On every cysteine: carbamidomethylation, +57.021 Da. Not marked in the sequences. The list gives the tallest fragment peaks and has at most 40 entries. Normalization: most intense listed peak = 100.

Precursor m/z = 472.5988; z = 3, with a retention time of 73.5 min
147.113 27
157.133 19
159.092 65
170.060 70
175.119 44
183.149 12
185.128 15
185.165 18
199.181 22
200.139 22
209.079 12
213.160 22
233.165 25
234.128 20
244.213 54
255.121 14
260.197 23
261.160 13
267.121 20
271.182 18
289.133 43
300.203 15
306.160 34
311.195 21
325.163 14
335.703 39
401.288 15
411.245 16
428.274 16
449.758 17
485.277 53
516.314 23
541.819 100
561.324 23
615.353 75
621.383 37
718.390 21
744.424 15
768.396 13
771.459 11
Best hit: WFLALDEIPRR
Confidence: firm, 99%
Mods: none; Elemental formula: C67H102N18O16; Calculated monoisotopic mass: 1414.7721 Da; Matched intensity: 50%; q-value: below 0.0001; Source protein: Aminoacyl-histidine dipeptidase, putative (EHI_042170, C4M4H1); Residues: 34-44; Species: Entamoeba histolytica; Observed mass: 1414.775 Da; Order not shown by the fragments: L5-D6, P9-R10
Fragment ions: 175.119 (y1), 428.274 (y3), 271.182 (y4^2), 335.703 (y5^2), 449.758 (y7^2), 485.277 (y8^2), 541.819 (y9^2), 615.353 (y10^2), 411.245 (y3-17), 768.396 (y6-17), 306.160 (a2), 157.133 (int LA-28), 185.128 (int LA), 233.165 (int FL-28), 261.160 (int FL), 159.092 (immonium W)

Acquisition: The sample derives from Entamoeba histolytica HM-1:IMSS. Protease: trypsin. The mass spectrometer was Orbitrap Fusion Lumos.